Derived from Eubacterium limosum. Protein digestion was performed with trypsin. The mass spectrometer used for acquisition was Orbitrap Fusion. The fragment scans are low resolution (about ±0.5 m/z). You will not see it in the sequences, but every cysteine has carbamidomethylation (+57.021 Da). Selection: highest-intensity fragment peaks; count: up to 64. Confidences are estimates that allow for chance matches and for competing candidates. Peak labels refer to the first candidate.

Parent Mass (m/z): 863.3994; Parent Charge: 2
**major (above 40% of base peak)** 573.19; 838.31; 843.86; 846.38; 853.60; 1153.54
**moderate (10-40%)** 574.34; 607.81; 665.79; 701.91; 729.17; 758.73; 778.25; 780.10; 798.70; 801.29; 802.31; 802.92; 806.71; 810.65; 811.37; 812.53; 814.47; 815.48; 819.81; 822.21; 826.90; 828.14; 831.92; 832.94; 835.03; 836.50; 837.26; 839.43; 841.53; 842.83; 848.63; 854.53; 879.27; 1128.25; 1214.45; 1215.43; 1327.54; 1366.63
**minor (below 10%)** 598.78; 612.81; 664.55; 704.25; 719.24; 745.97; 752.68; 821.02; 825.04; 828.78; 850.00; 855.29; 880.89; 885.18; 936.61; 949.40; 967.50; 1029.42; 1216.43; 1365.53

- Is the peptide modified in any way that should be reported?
  No, none.

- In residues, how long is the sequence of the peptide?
  The peptide has 15 residues.

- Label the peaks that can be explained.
  573.19 is y5 | 838.31 is y7 +QH | 967.50 is y8 +E | 1214.45 is y10 +SC | 607.81 is y10(2+) | 1327.54 is y11 +I | 664.55 is y11(2+) | 1153.54 is b10 | 1365.53 is b12 +PD | 949.40 is y8-H2O | 598.78 is y10-H2O(2+) | 574.34 is y5 iso1 | 839.43 is y7 iso1 | 1215.43 is y10 iso1

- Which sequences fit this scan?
  VAEVISCEQHPDADR, near certain, 99%

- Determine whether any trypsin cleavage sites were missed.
  No, none.

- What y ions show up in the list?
  y5, y7, y8, y10 and y11.

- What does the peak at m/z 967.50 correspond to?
  m/z 967.50 corresponds to y8, i.e. the last 8 residues (EQHPDADR), charge 1+.

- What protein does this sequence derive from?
  Methionine--tRNA ligase (metG_2, A0A6N3DT89), residues 555 to 569; number of other genes with the same peptide: 1.